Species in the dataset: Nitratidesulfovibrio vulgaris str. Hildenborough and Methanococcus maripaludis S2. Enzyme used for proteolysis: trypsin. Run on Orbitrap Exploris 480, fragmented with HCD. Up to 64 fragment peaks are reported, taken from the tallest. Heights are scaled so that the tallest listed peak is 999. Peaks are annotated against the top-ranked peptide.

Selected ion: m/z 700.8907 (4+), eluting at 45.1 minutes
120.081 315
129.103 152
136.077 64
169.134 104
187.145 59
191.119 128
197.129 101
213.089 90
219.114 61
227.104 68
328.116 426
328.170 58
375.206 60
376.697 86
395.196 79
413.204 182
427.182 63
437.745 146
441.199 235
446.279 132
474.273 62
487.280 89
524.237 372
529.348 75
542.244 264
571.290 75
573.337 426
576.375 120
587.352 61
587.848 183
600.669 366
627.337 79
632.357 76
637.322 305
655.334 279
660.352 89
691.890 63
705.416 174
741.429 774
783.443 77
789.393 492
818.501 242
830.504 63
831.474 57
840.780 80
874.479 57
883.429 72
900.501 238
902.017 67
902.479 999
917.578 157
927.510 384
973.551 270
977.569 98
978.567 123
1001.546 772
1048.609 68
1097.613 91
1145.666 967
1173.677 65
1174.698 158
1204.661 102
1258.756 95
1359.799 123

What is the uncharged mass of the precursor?
2799.534 Da, the result of (m/z minus 1.00728) times 4.

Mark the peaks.
576.375 (y5), 705.416 (y6 +E), 818.501 (y7 +L), 917.578 (y8 +V), 1048.609 (y9 +M), 1145.666 (y10 +P), 573.337 (y10^2), 1258.756 (y11 +I), 1359.799 (y12 +T), 900.501 (y16^2), 600.669 (y16^3), 219.114 (b2 +AF), 789.393 (b7), 395.196 (b7^2), 902.479 (b8 +L), 1001.546 (b9 +V), 129.103 (y1-18), 191.119 (a2), 874.479 (a8), 973.551 (a9), 169.134 (int. VP-28), 197.129 (int. VP), 213.089 (int. PD), 328.116 (int. PDD), 328.170 (int. PMV), 427.182 (int. VPDD), 441.199 (int. PDDI), 655.334 (int. PDDITI), 120.081 (F immonium)

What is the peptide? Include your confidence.
- AFIERGDLVPDDITIPMVLETLKSK - 0.99
Further peaks fit a co-eluting peptide: VGFGLWPDIQLR (2+), giving 474.273 (b5), 529.348 (y4), 660.352 (b6), 741.429 (y6), 927.510 (y7), 1097.613 (y9)